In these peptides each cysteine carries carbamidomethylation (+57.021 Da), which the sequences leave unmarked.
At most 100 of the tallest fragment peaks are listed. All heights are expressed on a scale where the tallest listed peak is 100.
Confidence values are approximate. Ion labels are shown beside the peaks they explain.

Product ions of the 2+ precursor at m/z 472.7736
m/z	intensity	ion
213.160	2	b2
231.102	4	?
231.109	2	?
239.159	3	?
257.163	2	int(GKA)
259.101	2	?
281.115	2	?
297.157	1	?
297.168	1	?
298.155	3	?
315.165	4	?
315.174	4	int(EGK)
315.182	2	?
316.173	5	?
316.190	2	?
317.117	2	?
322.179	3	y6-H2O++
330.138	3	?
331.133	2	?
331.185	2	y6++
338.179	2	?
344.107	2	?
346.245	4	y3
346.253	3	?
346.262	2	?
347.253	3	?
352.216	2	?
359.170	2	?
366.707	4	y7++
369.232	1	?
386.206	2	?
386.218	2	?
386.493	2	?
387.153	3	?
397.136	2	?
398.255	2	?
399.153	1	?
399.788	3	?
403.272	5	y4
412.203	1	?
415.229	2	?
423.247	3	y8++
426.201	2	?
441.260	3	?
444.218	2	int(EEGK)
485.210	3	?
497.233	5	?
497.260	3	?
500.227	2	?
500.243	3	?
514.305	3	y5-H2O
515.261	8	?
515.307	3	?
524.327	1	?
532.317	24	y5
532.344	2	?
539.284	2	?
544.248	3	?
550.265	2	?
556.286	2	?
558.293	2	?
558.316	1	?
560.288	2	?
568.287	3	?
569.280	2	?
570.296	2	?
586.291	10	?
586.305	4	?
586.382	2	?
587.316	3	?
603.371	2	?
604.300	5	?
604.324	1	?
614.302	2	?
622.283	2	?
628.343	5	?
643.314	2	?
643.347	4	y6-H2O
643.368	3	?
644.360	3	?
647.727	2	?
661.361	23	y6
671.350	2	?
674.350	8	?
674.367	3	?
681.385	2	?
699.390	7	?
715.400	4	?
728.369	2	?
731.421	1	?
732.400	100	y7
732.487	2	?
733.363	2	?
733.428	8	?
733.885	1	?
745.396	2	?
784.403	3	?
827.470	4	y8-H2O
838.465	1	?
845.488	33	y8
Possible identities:
* VLAEEGKAK, 99%
Mods: none
Formula: C41H73N11O14
Monoisotopic mass: 943.5338 Da
Intensity explained: 50%
Backbone bonds with an ion: 6 of 8
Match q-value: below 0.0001
Order taken from the database: K7-K9

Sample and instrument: organism=Arabidopsis thaliana. Recorded for this sample: material: seedlings; time: 10 days; extract: anti-GFP immunoprecipitation. The proteins had been digested by trypsin. Instrument: timsTOF Pro, CID.